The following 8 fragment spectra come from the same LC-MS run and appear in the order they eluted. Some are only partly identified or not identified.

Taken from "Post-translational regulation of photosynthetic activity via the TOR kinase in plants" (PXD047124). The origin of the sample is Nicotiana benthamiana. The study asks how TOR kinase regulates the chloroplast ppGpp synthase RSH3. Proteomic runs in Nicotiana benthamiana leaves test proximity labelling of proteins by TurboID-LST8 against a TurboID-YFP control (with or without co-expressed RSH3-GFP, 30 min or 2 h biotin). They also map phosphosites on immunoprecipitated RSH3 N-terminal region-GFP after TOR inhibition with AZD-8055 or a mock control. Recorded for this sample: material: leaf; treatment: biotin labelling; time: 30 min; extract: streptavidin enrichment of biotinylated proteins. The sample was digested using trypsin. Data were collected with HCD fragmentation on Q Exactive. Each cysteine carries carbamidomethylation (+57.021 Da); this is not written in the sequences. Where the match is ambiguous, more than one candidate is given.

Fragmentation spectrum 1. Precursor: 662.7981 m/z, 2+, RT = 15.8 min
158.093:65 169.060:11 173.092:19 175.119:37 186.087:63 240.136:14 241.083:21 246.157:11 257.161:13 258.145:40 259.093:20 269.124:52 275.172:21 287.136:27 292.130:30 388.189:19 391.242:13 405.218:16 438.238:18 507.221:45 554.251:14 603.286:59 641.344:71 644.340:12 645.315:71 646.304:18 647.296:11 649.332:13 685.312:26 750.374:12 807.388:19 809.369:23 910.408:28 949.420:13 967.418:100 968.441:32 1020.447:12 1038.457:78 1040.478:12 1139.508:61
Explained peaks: 391.242 y3; 649.332 y5; 809.369 y6; 910.408 y7; 967.418 y8; 1038.457 y9; 1139.508 y10; 186.087 b2; 287.136 b3; 949.420 y8-H2O; 1020.447 y9-H2O; 169.060 b2-NH3; 269.124 b3-H2O; 158.093 a2; 173.092 int. AT; 241.083 int. EE-H2O; 259.093 int. EE
Interpretation: NATAGTCEEMIK
Match probability: 0.99
Lower-ranked matches: none found

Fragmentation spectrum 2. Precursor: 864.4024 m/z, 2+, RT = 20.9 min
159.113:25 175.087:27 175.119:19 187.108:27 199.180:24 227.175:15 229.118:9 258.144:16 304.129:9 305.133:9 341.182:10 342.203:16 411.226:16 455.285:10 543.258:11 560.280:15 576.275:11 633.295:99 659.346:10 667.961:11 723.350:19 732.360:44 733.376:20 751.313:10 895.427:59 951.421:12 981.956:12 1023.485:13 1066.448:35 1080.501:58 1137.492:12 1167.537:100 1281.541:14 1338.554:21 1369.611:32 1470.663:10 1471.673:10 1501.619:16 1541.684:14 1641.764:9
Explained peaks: 951.421 y9; 1066.448 y10; 1137.492 y11; 1281.541 y13; 1338.554 y14; 1501.619 y15; 751.313 y15++; 227.175 b2; 199.180 a2
Interpretation: IIYGGSAN(deam)GSNCSDLAK
Match probability: 0.90
Lower-ranked matches: none found

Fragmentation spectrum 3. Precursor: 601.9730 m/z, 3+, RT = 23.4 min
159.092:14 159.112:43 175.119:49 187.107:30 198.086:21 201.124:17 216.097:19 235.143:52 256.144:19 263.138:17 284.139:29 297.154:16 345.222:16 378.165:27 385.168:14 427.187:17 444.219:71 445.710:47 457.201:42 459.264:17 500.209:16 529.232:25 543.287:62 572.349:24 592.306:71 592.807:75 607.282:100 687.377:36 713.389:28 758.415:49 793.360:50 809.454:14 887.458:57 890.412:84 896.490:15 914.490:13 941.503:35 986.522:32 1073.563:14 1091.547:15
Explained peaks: 175.119 y1; 444.219 y4; 607.282 y5; 793.360 y6; 890.412 y7; 445.710 y7++; 201.124 b2; 914.490 b10; 809.454 b9-H2O; 896.490 b10-H2O; 159.092 imm. W
Interpretation: TVGKPVASSSPWYGPDR
Match probability: 0.40
Lower-ranked matches: none found

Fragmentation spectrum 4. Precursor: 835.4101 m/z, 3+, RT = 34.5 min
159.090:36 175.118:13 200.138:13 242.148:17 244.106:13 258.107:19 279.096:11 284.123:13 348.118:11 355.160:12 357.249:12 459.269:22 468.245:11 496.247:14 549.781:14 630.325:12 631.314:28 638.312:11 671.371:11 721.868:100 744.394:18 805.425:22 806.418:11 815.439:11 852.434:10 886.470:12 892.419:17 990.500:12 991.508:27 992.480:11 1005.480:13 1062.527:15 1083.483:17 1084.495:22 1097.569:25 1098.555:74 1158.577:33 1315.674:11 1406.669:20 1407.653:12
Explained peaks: 175.118 y1; 459.269 y5; 631.314 y7; 744.394 y8; 815.439 y9; 886.470 y10; 1098.555 y12; 549.781 y12++; 892.419 b8; 991.508 b9; 496.247 b9++; 1062.527 b10; 1406.669 b13; 200.138 a2; 242.148 int. ALG; 258.107 int. DAA; 284.123 int. PDA; 355.160 int. QEP; 468.245 int. PDAAL
Interpretation: NLGHNLENVASQEPDAALGN(deam)GGLGR
Match probability: 0.90
Lower-ranked matches: none found

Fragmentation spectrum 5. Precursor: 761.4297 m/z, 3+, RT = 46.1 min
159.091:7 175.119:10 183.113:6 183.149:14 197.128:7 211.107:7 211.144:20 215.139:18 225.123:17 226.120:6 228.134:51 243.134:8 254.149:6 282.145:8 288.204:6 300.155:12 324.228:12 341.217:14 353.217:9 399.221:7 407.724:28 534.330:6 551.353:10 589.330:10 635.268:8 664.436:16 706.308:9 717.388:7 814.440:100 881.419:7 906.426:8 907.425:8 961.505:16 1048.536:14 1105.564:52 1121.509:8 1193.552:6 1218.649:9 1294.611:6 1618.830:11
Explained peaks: 175.119 y1; 288.204 y2; 589.330 y5; 717.388 y6; 814.440 y7; 407.724 y7++; 961.505 y8; 1048.536 y9; 1105.564 y10; 1218.649 y11; 1618.830 y15; 228.134 b2; 341.217 b3; 551.353 b5; 664.436 b6; 211.107 b2-NH3; 534.330 b5-NH3; 183.149 int. LP-CO; 197.128 int. TI-H2O; 211.144 int. LP; 215.139 int. TI; 225.123 int. EL-H2O; 226.120 int. PQ; 243.134 int. EL; 282.145 int. PTT-H2O; 300.155 int. PTT; 324.228 int. LPI
Interpretation: LNLPILPTTTIGSFPQTAELR
Match probability: 0.75
Lower-ranked matches: none found

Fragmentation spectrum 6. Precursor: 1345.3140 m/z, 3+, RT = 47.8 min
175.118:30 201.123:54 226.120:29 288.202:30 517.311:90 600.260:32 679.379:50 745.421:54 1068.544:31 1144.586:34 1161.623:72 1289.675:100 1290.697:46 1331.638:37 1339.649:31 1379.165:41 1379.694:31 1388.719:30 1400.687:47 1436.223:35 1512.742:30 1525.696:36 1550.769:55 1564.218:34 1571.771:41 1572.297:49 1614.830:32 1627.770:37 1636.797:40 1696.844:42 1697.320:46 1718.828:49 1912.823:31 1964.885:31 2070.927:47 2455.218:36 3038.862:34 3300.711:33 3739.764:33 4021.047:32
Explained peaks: 175.118 y1; 288.202 y2; 517.311 y4; 745.421 y6; 1161.623 y10; 1289.675 y11; 1400.687 y25++; 1571.771 y28++; 600.260 b5; 2070.927 b17; 1144.586 y10-NH3; 1512.742 y27-NH3++; 1627.770 y29-NH3++; 201.123 a2; 1339.649 precursor-NH3+++
Interpretation: DIENQYETQITQIEHEVSSSGQEVQSSAK(carb)EVTQLR
Match probability: 0.40
Lower-ranked matches: none found

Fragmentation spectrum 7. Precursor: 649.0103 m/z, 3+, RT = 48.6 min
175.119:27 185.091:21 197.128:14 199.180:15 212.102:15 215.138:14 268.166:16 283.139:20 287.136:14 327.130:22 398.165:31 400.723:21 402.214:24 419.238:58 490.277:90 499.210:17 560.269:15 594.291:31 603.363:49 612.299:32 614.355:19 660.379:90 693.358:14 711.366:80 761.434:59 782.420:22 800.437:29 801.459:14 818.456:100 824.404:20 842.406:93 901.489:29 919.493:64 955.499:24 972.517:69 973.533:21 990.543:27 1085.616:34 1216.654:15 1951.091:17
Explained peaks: nothing assigned
Interpretation: unidentified

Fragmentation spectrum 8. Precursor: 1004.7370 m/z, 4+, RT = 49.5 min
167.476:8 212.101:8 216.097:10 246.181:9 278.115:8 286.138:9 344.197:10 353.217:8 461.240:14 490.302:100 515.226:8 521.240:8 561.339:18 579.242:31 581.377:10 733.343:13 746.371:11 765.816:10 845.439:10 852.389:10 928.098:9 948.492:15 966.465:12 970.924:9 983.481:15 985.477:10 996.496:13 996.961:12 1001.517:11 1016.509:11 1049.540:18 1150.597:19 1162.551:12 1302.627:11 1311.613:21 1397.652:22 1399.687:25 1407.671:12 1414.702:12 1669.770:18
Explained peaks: 246.181 y2; 490.302 y4; 561.339 y5; 948.492 y8; 1049.540 y9; 1150.597 y10; 1397.652 y12; 1669.770 y15; 1162.551 y21++; 286.138 b3; 746.371 b7; 845.439 b8; 1001.517 b10; 1414.702 b14; 983.481 y18-NH3++; 212.101 int. NP; 216.097 int. TN; 278.115 int. YN; 344.197 int. PFV; 461.240 int. PTYV
Interpretation: GDIPTYVVGVNADLYNPDESIISNASCTTNCLAPFVK at M+1
Match probability: 0.80
Lower-ranked matches: GDIPTYVVGVN(deam)ADLYNPDESIISNASCTTNCLAPFVK, 0.05
Deamidation and a 13C precursor both add about 1 Da.